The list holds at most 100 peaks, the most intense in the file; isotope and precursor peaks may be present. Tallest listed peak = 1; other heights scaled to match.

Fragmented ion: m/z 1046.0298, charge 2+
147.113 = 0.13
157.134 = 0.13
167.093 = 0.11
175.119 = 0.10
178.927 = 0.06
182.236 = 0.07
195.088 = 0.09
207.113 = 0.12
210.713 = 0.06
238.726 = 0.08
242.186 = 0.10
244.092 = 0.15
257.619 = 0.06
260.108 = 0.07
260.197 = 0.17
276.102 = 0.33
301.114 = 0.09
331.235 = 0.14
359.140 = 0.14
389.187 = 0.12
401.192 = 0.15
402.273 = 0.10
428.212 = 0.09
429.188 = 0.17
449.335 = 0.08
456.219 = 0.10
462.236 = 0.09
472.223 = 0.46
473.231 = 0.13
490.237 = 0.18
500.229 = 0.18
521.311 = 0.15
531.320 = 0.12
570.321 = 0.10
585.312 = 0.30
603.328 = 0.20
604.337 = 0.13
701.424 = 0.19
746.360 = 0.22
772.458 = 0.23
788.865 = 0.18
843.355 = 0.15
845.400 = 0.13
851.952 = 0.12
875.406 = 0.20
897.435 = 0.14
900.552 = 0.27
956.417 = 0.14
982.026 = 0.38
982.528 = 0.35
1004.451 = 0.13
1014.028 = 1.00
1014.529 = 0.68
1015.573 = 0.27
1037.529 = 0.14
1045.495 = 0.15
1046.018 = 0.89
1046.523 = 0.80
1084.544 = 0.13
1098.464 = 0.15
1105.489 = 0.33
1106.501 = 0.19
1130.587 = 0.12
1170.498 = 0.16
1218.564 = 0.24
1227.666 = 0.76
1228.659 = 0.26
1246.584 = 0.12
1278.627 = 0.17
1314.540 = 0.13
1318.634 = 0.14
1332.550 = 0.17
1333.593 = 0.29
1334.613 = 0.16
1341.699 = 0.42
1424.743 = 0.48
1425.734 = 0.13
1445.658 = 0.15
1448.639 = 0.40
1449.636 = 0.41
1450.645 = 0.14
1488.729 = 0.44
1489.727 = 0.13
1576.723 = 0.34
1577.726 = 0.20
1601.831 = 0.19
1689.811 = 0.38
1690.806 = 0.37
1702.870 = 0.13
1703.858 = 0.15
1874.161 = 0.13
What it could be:
1) GAM[+15.9949]LTIM[+15.9949]NPDDKAGLEAALK - 99%
Matched intensity: 49%; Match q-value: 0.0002; From protein: Electron transfer flavoprotein small subunit (ANACAC_00252, B0M9N0); Protein positions: 28-47; Species: Anaerostipes caccae; Neutral mass: 2090.045 Da
Ions assigned: y(1) at 147.11 | y(2)-H2O at 242.19 | y(2) at 260.20 | b(3) at 276.10 | y(3) at 331.24 | internal-M[+15.9949]NP at 359.14 | b(4) at 389.19 | y(4) at 402.27 | a(5) at 462.24 | b(5)-H2O at 472.22 | b(5)-H2O iso1 at 473.23 | b(5) at 490.24 | y(5) at 531.32 | b(6)-H2O at 585.31 | b(6) at 603.33 | b(6) iso1 at 604.34 | y(7) at 701.42 | y(8) at 772.46 | b(16)++ at 845.40 | y(16)++ at 851.95 | y(9) at 900.55 | precursor-CH4SO++ at 1014.03 | precursor-CH4SO++ iso1 at 1014.53 | y(10) at 1015.57 | precursor-NH3++ at 1037.53 | y(11) at 1130.59 | y(12) at 1227.67 | y(12) iso1 at 1228.66 | y(13) at 1341.70 | y(14)-CH4SO at 1424.74 | y(14)-CH4SO iso1 at 1425.73 | y(14) at 1488.73 | y(14) iso1 at 1489.73 | y(15) at 1601.83 | b(16) at 1689.81 | b(16) iso1 at 1690.81 | y(16) at 1702.87

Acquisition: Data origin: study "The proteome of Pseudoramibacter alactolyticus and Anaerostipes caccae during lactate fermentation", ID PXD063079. The study covers Anaerostipes caccae and Pseudoramibacter alactolyticus. Recorded for this sample: material: cells; time: mid-exponential phase. The proteins were cleaved with trypsin. Data were collected with HCD fragmentation on Q Exactive.